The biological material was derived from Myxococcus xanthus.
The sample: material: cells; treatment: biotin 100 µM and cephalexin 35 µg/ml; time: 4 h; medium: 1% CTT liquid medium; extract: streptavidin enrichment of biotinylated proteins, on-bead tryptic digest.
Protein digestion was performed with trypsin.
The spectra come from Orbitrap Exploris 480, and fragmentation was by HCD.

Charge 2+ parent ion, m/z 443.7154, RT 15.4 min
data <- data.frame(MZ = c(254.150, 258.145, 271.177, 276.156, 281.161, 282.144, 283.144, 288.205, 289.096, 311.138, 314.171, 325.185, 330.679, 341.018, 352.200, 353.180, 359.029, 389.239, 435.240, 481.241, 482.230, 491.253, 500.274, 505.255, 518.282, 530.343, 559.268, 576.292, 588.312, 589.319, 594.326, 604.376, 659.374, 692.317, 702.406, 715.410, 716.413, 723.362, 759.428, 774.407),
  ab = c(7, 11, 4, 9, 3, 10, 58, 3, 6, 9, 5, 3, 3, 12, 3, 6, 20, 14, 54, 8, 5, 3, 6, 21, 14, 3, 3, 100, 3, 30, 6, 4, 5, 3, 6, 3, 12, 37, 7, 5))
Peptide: YFAGC[+57.0215]IR
Chance of being right: 0.99
Mods: carbamidomethylation on C5 | Chemical formula: C40H59N11O10S | Monoisotopic mass: 885.4167 Da | Explained intensity: 46% | Measured neutral mass: 885.416 Da | Order not fixed by the main ion series: G4-C5, I6-R7
Peaks accounted for: [(271.177, "y2-NH3"), (283.144, "a2"), (288.205, "y2"), (289.096, "AGC[+57.0215] internal"), (311.138, "b2"), (505.255, "y4"), (559.268, "y5-NH3"), (576.292, "y5"), (723.362, "y6")]
Probably mixed in: QGLAELEK, charge 2, m/z 444.24; its peaks: y2 276.156, y3 389.239, y4 518.282, y5 589.319, y6 702.406, y7 759.428